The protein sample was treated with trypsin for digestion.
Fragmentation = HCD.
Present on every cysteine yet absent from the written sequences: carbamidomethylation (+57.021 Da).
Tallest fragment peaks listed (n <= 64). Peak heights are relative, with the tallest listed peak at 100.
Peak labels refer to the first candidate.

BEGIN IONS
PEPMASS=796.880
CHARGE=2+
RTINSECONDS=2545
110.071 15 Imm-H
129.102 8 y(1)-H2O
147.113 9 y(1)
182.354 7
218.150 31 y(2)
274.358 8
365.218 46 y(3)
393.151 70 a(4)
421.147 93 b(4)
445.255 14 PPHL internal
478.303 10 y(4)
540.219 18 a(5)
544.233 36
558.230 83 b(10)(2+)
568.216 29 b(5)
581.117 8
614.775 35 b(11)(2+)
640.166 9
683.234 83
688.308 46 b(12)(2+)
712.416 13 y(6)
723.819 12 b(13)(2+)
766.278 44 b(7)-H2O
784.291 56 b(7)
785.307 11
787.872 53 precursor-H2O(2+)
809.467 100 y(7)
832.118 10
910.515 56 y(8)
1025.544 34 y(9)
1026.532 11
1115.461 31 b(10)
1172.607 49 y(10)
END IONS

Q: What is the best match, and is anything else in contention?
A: [-17.0265]-QDGHFDTPPHLFAK
Match confidence: confident, 99%

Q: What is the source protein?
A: MBT domain-containing protein 1 (MBTD1, Q05BQ5), residues 360 to 373.